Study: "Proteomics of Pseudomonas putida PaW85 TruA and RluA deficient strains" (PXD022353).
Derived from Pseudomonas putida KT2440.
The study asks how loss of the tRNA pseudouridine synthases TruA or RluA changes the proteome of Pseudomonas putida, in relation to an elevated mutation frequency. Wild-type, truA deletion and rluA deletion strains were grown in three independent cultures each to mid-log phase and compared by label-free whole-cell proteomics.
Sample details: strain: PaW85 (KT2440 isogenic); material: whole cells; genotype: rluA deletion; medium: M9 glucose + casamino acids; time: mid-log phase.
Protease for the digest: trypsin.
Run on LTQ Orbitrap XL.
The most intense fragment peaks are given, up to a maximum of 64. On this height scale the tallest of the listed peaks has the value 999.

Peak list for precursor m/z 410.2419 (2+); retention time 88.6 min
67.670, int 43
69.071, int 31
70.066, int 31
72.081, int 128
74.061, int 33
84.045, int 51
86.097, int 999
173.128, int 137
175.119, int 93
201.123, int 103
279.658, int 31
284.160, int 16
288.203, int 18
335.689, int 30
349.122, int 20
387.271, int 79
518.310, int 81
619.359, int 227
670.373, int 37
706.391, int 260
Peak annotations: 72.081 is immonium V, 74.061 is immonium T, 86.097 is immonium L/I, 173.128 is a2, 175.119 is y1, 201.123 is b2, 284.160 is b3-H2O, 288.203 is y2, 387.271 is y3, 518.310 is y4, 619.359 is y5, 706.391 is y6
Suggested sequence: ISTMVLR
Certainty: very strong
Monoisotopic mass: 818.4684 Da | Precursor error: +1.0 ppm | Cleavages seen: 6 of 6 | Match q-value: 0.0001 | Protein: P-loop guanosine triphosphatase-dependent zinc chaperone (zinU, Q88E29) | Residues: 227-233 | Neutral mass: 818.469 Da